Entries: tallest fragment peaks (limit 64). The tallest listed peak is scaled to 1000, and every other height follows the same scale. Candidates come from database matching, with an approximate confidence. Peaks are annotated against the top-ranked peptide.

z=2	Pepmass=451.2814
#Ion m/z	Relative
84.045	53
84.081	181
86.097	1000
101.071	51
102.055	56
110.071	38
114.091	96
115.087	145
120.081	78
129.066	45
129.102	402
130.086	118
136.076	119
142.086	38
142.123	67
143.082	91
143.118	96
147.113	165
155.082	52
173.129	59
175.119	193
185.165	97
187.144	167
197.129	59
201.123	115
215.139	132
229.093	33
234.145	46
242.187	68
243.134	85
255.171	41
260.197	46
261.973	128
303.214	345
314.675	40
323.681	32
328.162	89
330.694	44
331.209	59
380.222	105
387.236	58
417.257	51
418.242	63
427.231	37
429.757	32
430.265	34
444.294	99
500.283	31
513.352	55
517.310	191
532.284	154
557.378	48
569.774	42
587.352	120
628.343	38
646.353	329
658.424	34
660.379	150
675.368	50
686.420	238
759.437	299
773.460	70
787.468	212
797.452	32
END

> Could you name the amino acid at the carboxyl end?
R, that is, arginine.

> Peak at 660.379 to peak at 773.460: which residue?
Difference 113.081, in line with leucine or isoleucine (L/I) (residue mass 113.084).

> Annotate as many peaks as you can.
175.119,y1 +R
303.214,y2 +K
418.242,y3 +N(+0.98)
660.379,y5 +EL
330.694,y5 2+
773.460,y6 +I
387.236,y6 2+
242.187,b2 +KI
234.145,b4-NH3 2+
84.045,imm E-H2O
84.081,imm K-NH3
86.097,imm L/I
102.055,imm E

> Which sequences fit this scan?
- KIELN(+0.98)KR | probable, 90%

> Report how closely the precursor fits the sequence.
Referenced to the computed m/z of 451.2769, the error is +10.0 ppm.

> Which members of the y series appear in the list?
y1, y2, y3, y5 and y6.

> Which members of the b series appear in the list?
b2.